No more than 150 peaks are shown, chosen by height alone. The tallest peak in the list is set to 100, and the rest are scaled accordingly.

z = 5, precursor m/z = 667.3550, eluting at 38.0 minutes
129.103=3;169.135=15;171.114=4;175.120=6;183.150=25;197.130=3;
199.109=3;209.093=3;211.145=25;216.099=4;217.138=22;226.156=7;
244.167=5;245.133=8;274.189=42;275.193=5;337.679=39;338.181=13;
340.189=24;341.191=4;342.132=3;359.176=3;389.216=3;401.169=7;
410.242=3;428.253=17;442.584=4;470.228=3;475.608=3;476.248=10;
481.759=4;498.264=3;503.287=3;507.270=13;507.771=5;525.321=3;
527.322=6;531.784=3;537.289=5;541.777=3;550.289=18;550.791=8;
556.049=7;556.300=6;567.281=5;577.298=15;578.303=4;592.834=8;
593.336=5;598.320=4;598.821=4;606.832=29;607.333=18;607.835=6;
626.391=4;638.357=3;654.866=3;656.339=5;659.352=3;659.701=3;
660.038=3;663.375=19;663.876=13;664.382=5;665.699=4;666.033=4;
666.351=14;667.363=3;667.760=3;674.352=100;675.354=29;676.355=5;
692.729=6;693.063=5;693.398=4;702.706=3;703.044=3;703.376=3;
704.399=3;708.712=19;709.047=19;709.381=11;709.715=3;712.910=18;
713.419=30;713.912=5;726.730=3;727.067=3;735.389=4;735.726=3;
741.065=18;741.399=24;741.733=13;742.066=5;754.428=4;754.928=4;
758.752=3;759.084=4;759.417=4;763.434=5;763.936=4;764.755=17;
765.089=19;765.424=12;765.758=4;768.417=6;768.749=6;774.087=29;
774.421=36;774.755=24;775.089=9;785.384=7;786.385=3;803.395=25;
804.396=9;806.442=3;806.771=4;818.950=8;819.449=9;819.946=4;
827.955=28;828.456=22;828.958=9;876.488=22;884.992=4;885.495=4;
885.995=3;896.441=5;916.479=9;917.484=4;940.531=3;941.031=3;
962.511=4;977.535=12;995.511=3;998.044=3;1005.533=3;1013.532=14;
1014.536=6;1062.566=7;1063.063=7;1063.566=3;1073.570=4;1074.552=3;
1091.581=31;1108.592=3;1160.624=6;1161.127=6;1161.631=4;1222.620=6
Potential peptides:
- NGPKKPQPDHILVTEPKDEPVPLEPTSDVR | 0.99
Explained intensity: 75%; Bonds covered: 22 of 29
Identified fragments: y1 = 175.120, y2 = 274.189, y3 = 389.216, y4 = 476.248, y5 = 577.298, y6 = 674.352, y6^2 = 337.679, y7 = 803.395, y8 = 916.479, y9 = 1013.532, y9^2 = 507.270, b5 = 525.321, b9 = 962.511, b9^2 = 481.759, b10^2 = 550.289, b11^2 = 606.832, b12^2 = 663.375, b12^3 = 442.584, b13^2 = 712.910, b13^3 = 475.608, b14^2 = 763.434, b15^2 = 827.955, b16^2 = 876.488, b17^2 = 940.531, b18^2 = 998.044, b18^3 = 665.699, b19^2 = 1062.566, b19^3 = 708.712, b20^3 = 741.065, b21^2 = 1160.624, b21^3 = 774.087, b22^3 = 806.442, y6-H2O = 656.339, y7-H2O = 785.384, y9-H2O^2 = 498.264, y20-H2O^2 = 1108.592, b10-NH3^2 = 541.777, b11-NH3^2 = 598.320, b12-NH3^2 = 654.866, b13-NH3^2 = 704.399, b14-H2O^2 = 754.428, b15-H2O^2 = 818.950, precursor^5 = 667.363, internal PV-CO = 169.135, internal PT-CO = 171.114, internal PL-CO = 183.150, internal PV = 197.130, internal PT = 199.109, internal PL = 211.145, internal PK = 226.156, internal PLE = 340.189, internal DEP = 342.132, internal PTSD = 401.169, internal EPKD = 470.228, internal PKDEP = 567.281, internal PKDEPV = 666.351, y2 M+1 = 275.193, y6^2 M+1 = 338.181, internal PLE M+1 = 341.191, y9^2 M+1 = 507.771, b10^2 M+1 = 550.791, y5 M+1 = 578.303, b11-NH3^2 M+1 = 598.821, b11^2 M+1 = 607.333, b11^2 M+2 = 607.835, b12^2 M+1 = 663.876, b12^2 M+2 = 664.382, b18^3 M+1 = 666.033, y6 M+1 = 675.354, y6 M+2 = 676.355, b19^3 M+1 = 709.047, b19^3 M+2 = 709.381, b19^3 M+3 = 709.715, b20^3 M+1 = 741.399, b20^3 M+2 = 741.733, b20^3 M+3 = 742.066, b14-H2O^2 M+1 = 754.928, b14^2 M+1 = 763.936, b21^3 M+1 = 774.421, b21^3 M+2 = 774.755, b21^3 M+3 = 775.089, y7-H2O M+1 = 786.385, y7 M+1 = 804.396, b22^3 M+1 = 806.771, b15-H2O^2 M+1 = 819.449, b15-H2O^2 M+2 = 819.946, b15^2 M+1 = 828.456, b15^2 M+2 = 828.958, y8 M+1 = 917.484, b17^2 M+1 = 941.031, y9 M+1 = 1014.536, b19^2 M+1 = 1063.063, b19^2 M+2 = 1063.566, b21^2 M+1 = 1161.127, b21^2 M+2 = 1161.631

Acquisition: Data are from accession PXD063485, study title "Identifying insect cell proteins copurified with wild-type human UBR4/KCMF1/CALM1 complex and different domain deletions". The sample originates from Trichoplusia ni. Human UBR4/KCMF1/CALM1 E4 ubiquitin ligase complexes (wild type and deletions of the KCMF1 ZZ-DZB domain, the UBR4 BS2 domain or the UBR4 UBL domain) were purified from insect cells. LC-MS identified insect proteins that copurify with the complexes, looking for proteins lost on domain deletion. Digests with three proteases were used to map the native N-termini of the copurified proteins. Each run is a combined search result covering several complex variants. Sample details: strain: High Five cells; material: purified recombinant human UBR4/KCMF1/CALM1 complex with copurified insect proteins; extract: HisTrap affinity and size-exclusion purification. Digest: trypsin. Setup: Orbitrap Exploris 480, HCD.